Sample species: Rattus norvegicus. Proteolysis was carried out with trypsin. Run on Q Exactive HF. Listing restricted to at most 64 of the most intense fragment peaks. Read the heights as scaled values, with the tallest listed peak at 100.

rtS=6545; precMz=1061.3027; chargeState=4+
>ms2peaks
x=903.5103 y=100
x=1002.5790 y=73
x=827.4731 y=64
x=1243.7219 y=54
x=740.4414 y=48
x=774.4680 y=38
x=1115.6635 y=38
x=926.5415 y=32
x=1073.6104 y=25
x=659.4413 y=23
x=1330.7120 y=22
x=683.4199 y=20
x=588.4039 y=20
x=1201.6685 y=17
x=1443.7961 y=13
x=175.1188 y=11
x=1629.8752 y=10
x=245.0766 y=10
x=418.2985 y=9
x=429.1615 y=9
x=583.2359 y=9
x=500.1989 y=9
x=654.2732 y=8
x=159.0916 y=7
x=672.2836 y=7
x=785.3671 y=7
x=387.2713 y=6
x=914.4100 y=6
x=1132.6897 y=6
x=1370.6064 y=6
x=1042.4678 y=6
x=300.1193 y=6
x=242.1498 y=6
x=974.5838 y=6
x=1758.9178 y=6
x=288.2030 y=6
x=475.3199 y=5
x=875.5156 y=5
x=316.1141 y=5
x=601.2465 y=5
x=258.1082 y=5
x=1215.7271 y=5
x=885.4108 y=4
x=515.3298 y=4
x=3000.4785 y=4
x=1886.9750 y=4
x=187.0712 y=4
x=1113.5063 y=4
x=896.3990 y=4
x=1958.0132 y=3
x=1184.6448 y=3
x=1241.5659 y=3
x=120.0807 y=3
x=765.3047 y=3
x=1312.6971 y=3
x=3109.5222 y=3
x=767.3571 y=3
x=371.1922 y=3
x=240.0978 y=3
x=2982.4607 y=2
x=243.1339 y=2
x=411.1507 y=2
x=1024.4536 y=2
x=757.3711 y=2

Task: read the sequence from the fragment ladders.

The uncharged mass of the precursor at m/z 1061.3027 (4+) is 4241.182 Da.

Here is the y series, read from the C-terminus and starting from water plus a proton (19.018):
y1 175.1188: +156.1010 = R
y2 288.2030: +113.0842 = L/I
y3 387.2713: +99.0683 = V
y4 515.3298: +128.0585 = Q
y6 683.4199: +168.0901 = possibly A + P (order not shown)
y7 740.4414: +57.0215 = G
y8 827.4731: +87.0317 = S
y9 926.5415: +99.0684 = V
y10 1073.6104: +147.0689 = F
y11 1201.6685: +128.0581 = Q
y12 1330.7120: +129.0435 = E
y13 1443.7961: +113.0841 = L/I
y14 1629.8752: +186.0791 = W
y15 1758.9178: +129.0426 = E
y16 1886.9750: +128.0572 = Q
y17 1958.0132: +71.0382 = A
From the last y ion to the whole peptide (MH+): 2284.18 = a gap, left open

Reading from the N-terminal end, the b series starts at a proton (1.007):
b1 418.2985: +417.2912 = L/I with the terminal +304.21
b2 475.3199: +57.0214 = G
b3 588.4039: +113.0840 = L/I
b4 659.4413: +71.0374 = A
b5 774.4680: +115.0267 = D
b6 903.5103: +129.0423 = E
b7 1002.5790: +99.0687 = V
b8 1115.6635: +113.0845 = L/I
b9 1243.7219: +128.0584 = Q

The complement of y 1958.0132 lies 1041.46 from b 1243.7219: a gap, left open

Combined: (tmtpro)-LGLADEVLQ<gap 1041.46>AQEWLEQFVSG<gap 168.0901>QVLR. These steps give only the mass of each gap. Mass does not tell L from I, so L stands for either.

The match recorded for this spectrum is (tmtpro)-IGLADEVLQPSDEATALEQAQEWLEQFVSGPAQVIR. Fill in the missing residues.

PSDEATALEQ weighs 1041.461, for the gap of 1041.46.
PA weighs 168.090, for the gap of 168.0901.
Its calculated mass is 4241.182 Da, and the precursor gives 4241.182.

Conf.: 99%
Peaks accounted for:
903.5103 b6
1002.5790 b7
827.4731 y8
1243.7219 b9
740.4414 y7
774.4680 b5
1115.6635 b8
926.5415 y9
1073.6104 y10
659.4413 b4
1330.7120 y12
683.4199 y6
588.4039 b3
1201.6685 y11
1443.7961 y13
175.1188 y1
1629.8752 y14
245.0766 int. DE
418.2985 b1
429.1615 int. PSDE
500.1989 int. PSDEA
159.0916 immonium W
387.2713 y3
300.1193 int. PSD
242.1498 int. LQ
974.5838 a7
1758.9178 y15
288.2030 y2
475.3199 b2
875.5156 a6
316.1141 int. ADE
601.2465 int. PSDEAT
258.1082 int. EQ
1215.7271 a9
515.3298 y4
1886.9750 y16
187.0712 int. AD
1958.0132 y17
1184.6448 y11-NH3
120.0807 immonium F
1312.6971 y12-H2O
3109.5222 y28-H2O
371.1922 int. LEQ
240.0978 int. EQ-H2O
2982.4607 y27-NH3
243.1339 int. LE